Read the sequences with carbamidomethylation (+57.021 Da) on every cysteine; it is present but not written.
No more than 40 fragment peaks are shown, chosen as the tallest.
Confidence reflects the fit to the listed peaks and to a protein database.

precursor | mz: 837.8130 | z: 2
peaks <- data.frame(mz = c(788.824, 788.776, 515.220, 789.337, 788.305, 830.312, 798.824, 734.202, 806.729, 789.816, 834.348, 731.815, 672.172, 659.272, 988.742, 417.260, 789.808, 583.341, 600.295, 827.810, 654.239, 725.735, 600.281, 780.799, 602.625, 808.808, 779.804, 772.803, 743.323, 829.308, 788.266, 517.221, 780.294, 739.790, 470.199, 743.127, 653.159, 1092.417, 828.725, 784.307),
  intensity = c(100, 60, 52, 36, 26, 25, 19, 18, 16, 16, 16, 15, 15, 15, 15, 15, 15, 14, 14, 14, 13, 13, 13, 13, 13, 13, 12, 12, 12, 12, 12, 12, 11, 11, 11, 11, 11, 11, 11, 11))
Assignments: 780.294 is y10(2+), 515.220 is b4, 743.323 is b6, 788.824 is prec-H3PO4(2+), 829.308 is prec-NH3(2+), 780.799 is y10(2+) iso1
Proposed peptides:
* DQRDPMY[Phospho]DRY[Phospho]R (0.90)
Calculated mass: 1673.6059 Da
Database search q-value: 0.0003
Source protein: Nuclear receptor coactivator 5 (NCOA5, Q9HCD5)
Position in protein: 101-111
Organism: Homo sapiens
Precursor neutral mass: 1673.611 Da

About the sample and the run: The material is from Homo sapiens. HEK293T cells expressing GFP-fused SRC kinase domain variants were compared with GFP-only control cells. Phosphopeptides were enriched and analysed by phosphoproteomics to study the effects of the variants. Sample details: strain: HEK293T; material: cell lysate; extract: TiO2 phosphopeptide enrichment. Cleavage enzyme: trypsin.